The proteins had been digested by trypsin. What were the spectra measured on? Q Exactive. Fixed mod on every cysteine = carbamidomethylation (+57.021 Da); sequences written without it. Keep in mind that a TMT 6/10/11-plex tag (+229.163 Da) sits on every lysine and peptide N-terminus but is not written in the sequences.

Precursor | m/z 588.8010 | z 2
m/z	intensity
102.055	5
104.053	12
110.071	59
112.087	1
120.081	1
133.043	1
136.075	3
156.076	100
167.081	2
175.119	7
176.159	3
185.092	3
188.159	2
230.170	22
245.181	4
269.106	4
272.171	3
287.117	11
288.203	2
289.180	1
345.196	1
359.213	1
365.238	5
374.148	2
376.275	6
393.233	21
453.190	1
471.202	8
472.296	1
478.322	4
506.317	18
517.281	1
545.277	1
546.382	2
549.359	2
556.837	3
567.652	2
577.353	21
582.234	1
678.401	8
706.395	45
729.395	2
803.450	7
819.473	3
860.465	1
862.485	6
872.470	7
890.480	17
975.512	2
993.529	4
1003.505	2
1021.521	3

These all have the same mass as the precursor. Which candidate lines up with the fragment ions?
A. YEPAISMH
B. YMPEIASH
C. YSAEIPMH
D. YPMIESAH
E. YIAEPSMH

E; YIAEPSMH.

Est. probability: 99%
Fragment assignments: {"y1": 156.076, "imm. H": 110.071, "b4": 706.395, "whole tag": 230.170, "b1": 393.233, "b3": 577.353, "b2": 506.317, "b6": 890.480, "imm. M": 104.053, "y2": 287.117, "a4": 678.401, "y4": 471.202, "b6-18": 872.470, "b5": 803.450, "a6": 862.485, "a1": 365.238, "imm. E": 102.055, "a2": 478.322, "y2-18": 269.106, "a7": 993.529, "int(PS)": 185.092, "b7": 1021.521, "imm. Y": 136.075, "int(PS-18)": 167.081, "y3": 374.148, "a3": 549.359, "b7-18": 1003.505, "y4-18": 453.190, "y5-18": 582.234}